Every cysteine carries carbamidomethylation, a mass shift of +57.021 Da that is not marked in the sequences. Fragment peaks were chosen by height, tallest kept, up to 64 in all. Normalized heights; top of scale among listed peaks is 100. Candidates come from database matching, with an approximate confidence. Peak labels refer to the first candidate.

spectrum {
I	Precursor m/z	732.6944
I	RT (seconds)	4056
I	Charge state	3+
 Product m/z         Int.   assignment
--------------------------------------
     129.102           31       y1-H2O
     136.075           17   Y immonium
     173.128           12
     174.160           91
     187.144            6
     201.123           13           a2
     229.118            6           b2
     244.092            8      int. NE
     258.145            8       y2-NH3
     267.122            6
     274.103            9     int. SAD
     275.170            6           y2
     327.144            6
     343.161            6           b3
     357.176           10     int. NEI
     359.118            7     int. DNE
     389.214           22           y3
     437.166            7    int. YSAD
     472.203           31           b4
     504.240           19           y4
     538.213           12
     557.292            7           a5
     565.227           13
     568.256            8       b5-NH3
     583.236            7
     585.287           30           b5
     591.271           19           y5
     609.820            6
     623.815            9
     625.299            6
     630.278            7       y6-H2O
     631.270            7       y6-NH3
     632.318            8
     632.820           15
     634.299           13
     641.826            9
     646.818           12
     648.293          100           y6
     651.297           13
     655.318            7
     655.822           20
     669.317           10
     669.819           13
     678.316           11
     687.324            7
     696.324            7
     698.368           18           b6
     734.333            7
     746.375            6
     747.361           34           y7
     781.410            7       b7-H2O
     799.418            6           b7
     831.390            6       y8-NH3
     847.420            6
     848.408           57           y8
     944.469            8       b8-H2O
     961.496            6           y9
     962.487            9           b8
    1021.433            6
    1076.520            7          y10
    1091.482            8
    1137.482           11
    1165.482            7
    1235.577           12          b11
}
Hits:
1) LDNEIITYSADITVGSN[+0.9840]NQK, probability 95%
PTMs: deamidation on N17
Elemental formula: C93H150N24O37
Theoretical neutral mass: 2195.0594 Da
Precursor mass error: +0.9 ppm
Share of listed intensity explained: 60%
Cleavages seen: 16 of 19
Protein match: Secreted aspartic protease 6 (SAP6, Q5AC08)
Protein's organism: Candida albicans
Measured neutral mass: 2195.061 Da
Residues the ladder does not order: L1-D2, S9-A10, Q19-K20

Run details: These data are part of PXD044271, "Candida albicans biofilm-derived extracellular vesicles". In terms of species, the sample is from Candida albicans. Digestion: trypsin. The experiment used Q Exactive HF as its mass spectrometer.